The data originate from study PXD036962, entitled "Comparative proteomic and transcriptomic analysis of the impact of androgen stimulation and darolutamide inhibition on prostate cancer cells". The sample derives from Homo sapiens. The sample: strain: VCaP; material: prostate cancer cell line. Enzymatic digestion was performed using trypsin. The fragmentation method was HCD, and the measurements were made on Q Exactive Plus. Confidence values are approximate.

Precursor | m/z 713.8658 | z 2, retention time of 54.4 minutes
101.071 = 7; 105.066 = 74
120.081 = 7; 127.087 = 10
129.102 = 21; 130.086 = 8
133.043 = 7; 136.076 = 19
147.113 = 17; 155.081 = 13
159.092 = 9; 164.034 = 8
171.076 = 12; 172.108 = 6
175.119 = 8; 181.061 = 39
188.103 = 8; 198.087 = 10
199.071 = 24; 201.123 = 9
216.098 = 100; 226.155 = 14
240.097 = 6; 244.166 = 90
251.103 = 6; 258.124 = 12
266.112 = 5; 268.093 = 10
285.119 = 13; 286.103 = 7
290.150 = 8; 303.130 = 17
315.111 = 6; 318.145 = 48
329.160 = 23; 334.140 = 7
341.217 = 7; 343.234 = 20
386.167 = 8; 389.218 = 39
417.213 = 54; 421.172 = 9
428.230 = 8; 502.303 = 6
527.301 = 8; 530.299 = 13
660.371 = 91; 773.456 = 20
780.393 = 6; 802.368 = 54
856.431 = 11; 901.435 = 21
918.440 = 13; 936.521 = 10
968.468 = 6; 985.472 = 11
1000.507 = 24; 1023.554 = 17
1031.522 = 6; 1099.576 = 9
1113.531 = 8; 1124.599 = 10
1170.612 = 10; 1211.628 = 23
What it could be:
* SQSTSYLPGYVPK: confident
Modified residues: none
Calculated mass: 1425.7140 Da
Cleavages seen: 9 of 12
From protein: Large ribosomal subunit protein bL21m (MRPL21, Q7Z2W9)
Location: 41-53
Observed mass: 1425.717 Da
Peptide ends: one end was not made by the enzyme
Order not fixed by the main ion series: S1-Q2, P8-Y10
Fragment annotation: y1 147.113, y2 244.166, y3 343.234, y6 660.371, y7 773.456, y8 936.521, y9 1023.554, y10 1124.599, y11 1211.628, b2 216.098, b3 303.130, y1-H2O 129.102, y1-NH3 130.086, y2-H2O 226.155, b2-H2O 198.087, b2-NH3 199.071, b3-H2O 285.119, b3-NH3 286.103, b4-H2O 386.167, a2 188.103, int PG-CO 127.087, int PG 155.081, int SY 251.103, int PGY 318.145, int PGYV 417.213, Q immonium 101.071, Y immonium 136.076